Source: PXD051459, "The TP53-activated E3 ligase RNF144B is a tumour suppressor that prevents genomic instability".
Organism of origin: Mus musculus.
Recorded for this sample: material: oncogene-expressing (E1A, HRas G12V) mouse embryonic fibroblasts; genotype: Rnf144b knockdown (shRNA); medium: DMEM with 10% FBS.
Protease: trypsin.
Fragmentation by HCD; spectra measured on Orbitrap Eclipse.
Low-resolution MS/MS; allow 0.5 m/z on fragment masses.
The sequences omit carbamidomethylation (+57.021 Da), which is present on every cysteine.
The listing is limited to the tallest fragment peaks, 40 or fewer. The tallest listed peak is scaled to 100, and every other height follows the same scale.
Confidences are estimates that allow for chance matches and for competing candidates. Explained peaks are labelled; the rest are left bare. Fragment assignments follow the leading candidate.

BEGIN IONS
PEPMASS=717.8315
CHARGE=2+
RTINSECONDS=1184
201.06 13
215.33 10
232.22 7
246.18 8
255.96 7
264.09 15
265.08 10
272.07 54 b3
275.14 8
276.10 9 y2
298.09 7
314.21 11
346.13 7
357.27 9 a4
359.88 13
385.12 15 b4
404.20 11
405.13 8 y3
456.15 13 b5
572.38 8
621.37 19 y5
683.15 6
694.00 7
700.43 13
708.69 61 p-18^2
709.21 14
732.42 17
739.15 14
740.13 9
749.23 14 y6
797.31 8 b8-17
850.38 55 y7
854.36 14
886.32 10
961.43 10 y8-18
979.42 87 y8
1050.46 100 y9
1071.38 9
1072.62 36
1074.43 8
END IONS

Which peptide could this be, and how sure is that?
{"AAELAETQSEEEK": "secure, 99%"}